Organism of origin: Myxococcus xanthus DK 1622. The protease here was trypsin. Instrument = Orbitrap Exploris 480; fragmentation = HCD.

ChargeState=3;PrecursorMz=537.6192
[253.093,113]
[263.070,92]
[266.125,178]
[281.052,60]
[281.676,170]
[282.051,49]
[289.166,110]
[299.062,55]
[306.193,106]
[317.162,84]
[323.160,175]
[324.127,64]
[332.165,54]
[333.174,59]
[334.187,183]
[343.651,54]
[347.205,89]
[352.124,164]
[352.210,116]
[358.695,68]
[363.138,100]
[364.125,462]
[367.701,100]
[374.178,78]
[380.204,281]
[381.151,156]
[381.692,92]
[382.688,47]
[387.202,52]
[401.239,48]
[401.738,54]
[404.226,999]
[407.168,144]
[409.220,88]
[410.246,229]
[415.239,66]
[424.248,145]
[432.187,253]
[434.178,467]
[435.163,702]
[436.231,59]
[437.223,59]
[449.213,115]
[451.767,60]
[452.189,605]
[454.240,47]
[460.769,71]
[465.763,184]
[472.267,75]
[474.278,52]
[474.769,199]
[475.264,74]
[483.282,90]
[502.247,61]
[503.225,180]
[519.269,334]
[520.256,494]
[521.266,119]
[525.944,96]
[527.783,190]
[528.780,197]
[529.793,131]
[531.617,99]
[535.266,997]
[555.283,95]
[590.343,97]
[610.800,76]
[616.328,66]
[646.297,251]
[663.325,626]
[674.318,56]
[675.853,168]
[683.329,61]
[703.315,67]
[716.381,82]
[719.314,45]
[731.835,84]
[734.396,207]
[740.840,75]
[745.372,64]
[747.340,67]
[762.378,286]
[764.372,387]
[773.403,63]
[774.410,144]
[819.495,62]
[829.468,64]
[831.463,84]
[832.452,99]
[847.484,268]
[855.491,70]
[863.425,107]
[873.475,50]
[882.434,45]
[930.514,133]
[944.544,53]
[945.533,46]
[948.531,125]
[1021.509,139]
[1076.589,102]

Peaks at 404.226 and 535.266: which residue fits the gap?
The peaks are 131.040 apart, matching methionine (M) with residue mass 131.040.

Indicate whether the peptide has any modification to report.
No, none.

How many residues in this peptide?
Its length is 16 residues.

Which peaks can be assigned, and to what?
323.16 y6-H2O 2+
332.17 y6 2+
347.21 y3
352.21 a4
358.70 b8-H2O 2+
367.70 b8 2+
374.18 y7-NH3 2+
380.20 b4
382.69 y7 2+
387.20 y4-NH3
404.23 y4
415.24 b9-H2O 2+
424.25 b9 2+
465.76 b10-H2O 2+
474.77 b10 2+
529.79 b11-H2O 2+
531.62 p-H2O 3+
535.27 y5
590.34 b6
616.33 y12 2+
646.30 y6-NH3
663.33 y6
675.85 y13-H2O 2+
716.38 b8-H2O
734.40 b8
747.34 y7-NH3
764.37 y7
829.47 b9-H2O
847.48 b9
930.51 b10-H2O
948.53 b10
1021.51 y10
1076.59 b11

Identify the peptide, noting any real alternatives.
GKGHPIGSLTQMGTAR
Estimated probability: 99%